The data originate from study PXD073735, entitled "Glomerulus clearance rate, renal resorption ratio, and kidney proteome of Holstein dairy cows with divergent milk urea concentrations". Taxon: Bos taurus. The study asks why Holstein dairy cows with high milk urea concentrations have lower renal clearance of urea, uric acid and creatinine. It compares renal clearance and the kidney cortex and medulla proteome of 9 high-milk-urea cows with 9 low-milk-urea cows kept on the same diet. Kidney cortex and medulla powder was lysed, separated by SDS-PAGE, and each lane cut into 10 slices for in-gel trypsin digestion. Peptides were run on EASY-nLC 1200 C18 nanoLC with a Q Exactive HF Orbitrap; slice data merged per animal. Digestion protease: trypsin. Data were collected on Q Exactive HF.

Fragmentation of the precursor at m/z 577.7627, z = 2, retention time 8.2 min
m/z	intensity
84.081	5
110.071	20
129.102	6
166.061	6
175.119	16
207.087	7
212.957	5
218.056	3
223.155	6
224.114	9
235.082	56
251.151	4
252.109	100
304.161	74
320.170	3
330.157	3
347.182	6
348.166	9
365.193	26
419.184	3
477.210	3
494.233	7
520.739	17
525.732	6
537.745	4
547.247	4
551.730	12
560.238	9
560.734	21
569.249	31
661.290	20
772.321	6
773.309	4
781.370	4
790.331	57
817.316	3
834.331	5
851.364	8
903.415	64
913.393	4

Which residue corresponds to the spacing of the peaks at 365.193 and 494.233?
The step is 129.040; glutamate (E) has residue mass 129.043 and matches it.

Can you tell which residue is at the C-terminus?
Arginine, written R.

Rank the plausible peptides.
{"NHIENQDER": 0.99}

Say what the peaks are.
110.071 = Imm-H, 175.119 = y1, 223.155 = int. HI-CO, 224.114 = a2, 235.082 = b2-NH3, 251.151 = int. HI, 252.109 = b2, 304.161 = y2, 347.182 = b3-H2O, 348.166 = b3-NH3, 365.193 = b3, 419.184 = y3, 477.210 = b4-NH3, 494.233 = b4, 520.739 = y8^2, 547.247 = y4, 569.249 = precursor-NH3^2, 661.290 = y5, 772.321 = y6-H2O, 773.309 = y6-NH3, 790.331 = y6, 834.331 = b7-NH3, 851.364 = b7, 903.415 = y7

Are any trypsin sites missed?
There are none.